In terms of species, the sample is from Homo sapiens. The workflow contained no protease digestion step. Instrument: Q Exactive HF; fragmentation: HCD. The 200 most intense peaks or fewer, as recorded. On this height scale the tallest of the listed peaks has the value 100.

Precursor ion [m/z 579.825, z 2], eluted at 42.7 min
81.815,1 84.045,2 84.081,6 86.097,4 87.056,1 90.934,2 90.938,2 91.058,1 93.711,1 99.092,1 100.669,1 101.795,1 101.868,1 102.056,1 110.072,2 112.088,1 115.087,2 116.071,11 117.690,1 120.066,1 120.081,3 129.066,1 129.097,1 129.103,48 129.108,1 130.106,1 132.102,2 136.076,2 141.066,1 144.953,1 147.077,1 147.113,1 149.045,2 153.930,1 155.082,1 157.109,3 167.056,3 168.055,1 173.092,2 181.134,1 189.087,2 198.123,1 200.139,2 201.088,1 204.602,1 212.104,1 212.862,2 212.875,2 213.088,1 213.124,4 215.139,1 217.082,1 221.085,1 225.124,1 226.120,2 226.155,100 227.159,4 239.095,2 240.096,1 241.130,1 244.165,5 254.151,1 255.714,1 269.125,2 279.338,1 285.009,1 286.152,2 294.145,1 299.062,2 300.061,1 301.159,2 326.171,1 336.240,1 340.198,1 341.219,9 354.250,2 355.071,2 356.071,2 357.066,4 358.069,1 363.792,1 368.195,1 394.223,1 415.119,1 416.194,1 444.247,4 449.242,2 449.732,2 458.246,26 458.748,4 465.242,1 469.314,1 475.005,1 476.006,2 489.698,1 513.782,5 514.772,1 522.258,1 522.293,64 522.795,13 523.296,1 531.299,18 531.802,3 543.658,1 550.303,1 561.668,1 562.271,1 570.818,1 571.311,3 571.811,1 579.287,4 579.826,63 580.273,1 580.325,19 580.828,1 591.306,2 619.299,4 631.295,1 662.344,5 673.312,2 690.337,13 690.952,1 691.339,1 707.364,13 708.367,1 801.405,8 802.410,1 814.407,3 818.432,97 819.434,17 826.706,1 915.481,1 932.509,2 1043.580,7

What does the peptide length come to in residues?
The peptide is 9 residues long.

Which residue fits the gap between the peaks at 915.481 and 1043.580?
The two peaks differ by 128.099; this matches lysine (K), residue mass 128.095.

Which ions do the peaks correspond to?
[(84.045, "imm. E-H2O"), (84.081, "imm. K-NH3"), (102.056, "imm. E"), (112.088, "imm. R-NH3"), (116.071, "y1"), (120.081, "imm. F"), (200.139, "int. AK"), (226.155, "y2-H2O"), (227.159, "y2-H2O+i"), (244.165, "y2"), (269.125, "b2-NH3"), (286.152, "b2"), (341.219, "y3"), (354.250, "int. KPK"), (416.194, "b3-NH3"), (449.242, "b7-H2O^2"), (449.732, "b7-NH3^2"), (458.246, "b7^2"), (458.748, "b7^2+i"), (469.314, "y4"), (513.782, "b8-NH3^2"), (522.293, "b8^2"), (522.795, "b8^2+i"), (523.296, "b8^2+2i"), (570.818, "prec-H2O^2"), (571.311, "prec-NH3^2"), (571.811, "prec-NH3^2+i"), (579.826, "prec^2"), (580.325, "prec^2+i"), (580.828, "prec^2+2i"), (591.306, "a4"), (619.299, "b4"), (662.344, "a5"), (673.312, "b5-NH3"), (690.337, "b5"), (691.339, "b5+i"), (801.405, "b6-NH3"), (802.410, "b6-NH3+i"), (818.432, "b6"), (819.434, "b6+i"), (915.481, "b7"), (1043.580, "b8")]

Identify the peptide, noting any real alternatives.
{"REFWAKPKP": "firm"}

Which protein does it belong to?
HIG1 domain family member 1A, mitochondrial (HIGD1A, Q9Y241), residues 85 to 93.

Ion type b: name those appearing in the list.
b2, b4, b5, b6, b7 and b8.

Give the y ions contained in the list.
y1, y2, y3 and y4.

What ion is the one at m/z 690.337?
m/z 690.337 corresponds to b5, i.e. the first 5 residues (REFWA), charge 1+.